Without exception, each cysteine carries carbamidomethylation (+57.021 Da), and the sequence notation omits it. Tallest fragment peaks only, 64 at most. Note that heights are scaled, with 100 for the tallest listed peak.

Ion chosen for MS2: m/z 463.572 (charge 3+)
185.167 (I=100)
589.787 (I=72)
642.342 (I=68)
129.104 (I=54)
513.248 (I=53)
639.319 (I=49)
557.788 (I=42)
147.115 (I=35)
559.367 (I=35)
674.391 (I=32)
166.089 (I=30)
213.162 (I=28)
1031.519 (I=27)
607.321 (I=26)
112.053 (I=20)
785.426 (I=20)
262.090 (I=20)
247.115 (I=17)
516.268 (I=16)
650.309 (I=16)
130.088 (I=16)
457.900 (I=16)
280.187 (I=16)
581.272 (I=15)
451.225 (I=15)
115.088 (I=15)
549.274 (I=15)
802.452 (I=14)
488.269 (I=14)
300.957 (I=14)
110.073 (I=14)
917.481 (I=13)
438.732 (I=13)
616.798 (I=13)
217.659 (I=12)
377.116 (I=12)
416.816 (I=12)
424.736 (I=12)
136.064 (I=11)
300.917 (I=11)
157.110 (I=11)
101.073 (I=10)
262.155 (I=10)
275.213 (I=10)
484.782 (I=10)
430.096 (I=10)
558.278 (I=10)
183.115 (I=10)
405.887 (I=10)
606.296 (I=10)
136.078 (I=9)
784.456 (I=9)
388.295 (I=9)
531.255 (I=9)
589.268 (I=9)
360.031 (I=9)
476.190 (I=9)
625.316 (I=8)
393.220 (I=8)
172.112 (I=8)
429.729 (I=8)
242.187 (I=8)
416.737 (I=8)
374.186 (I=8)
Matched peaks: 262.155 is y2 +SR, 513.248 is y5 +GPN(-nh3), 650.309 is y6 +H, 374.186 is y7^2 +P, 451.225 is y9^2 +PG, 616.798 is y12^2 +PYA, 488.269 is b4, 642.342 is b6 +PG, 438.732 is b8^2 +PH, 157.110 is y1-18, 625.316 is b6-17, 429.729 is b8-18^2, 457.900 is prec-17^3, 110.073 is imm(H), 136.078 is imm(Y)
Possible sequences:
1. RPYAPGPHGPN(-nh3)SR [likely, 70%]

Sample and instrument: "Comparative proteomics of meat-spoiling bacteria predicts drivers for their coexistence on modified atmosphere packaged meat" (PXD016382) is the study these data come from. The sample: material: bacterial cells; medium: meat simulation medium; time: exponential growth phase. The protein sample was treated with trypsin for digestion. The instrument in this experiment was Q Exactive HF-X; ions were fragmented by HCD.